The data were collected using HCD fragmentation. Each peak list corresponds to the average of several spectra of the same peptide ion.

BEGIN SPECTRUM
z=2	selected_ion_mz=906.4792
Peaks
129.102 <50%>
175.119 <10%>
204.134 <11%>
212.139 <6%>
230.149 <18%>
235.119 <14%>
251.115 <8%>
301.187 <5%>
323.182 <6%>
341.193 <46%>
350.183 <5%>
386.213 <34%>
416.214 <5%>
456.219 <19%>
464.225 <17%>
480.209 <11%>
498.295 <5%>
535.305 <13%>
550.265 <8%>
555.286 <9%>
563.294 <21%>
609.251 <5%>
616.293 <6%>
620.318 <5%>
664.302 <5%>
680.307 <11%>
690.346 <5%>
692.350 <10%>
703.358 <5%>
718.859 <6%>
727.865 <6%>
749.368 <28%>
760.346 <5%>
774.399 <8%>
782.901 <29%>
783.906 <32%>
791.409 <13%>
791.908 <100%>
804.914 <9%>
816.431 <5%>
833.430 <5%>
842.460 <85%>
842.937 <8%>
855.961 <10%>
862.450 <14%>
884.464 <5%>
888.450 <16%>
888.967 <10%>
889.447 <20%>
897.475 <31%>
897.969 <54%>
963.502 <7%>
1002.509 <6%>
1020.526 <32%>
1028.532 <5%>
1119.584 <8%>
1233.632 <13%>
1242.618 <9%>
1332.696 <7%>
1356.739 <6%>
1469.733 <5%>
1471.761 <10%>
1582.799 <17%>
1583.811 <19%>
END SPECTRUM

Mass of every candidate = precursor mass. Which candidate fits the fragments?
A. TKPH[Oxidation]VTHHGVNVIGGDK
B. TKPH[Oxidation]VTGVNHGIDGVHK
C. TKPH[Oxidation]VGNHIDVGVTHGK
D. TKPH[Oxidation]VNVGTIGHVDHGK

Answer: D
Looking at matched b and y ions, we get 7 for A, 9 for B, 11 for C and 20 for D.

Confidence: 85%
Could also be: TKP[Oxidation]HVNVGTIGHVDHGK, probability 15%
Annotation, assuming the first: [(129.10, "y1-H2O"), (204.13, "y2"), (212.14, "b2-H2O"), (230.15, "b2"), (251.12, "int PH[Oxidation]"), (323.18, "y3-H2O"), (341.19, "y3"), (350.18, "int PH[Oxidation]V"), (456.22, "y4"), (464.23, "int PH[Oxidation]VN"), (555.29, "y5"), (563.29, "int PH[Oxidation]VNV"), (620.32, "int PH[Oxidation]VNVG"), (692.35, "y6"), (727.87, "b14-NH3^2"), (749.37, "y7"), (782.90, "y15-H2O^2"), (791.91, "y15^2"), (804.91, "b15^2"), (833.43, "b16^2"), (855.96, "y16^2"), (862.45, "y8"), (897.48, "prec-H2O^2"), (897.97, "prec-NH3^2"), (963.50, "y9"), (1002.51, "y10-H2O"), (1020.53, "y10"), (1119.58, "y11"), (1233.63, "y12"), (1332.70, "y13"), (1356.74, "b13"), (1471.76, "b14"), (1582.80, "y15"), (1583.81, "y15 13C")]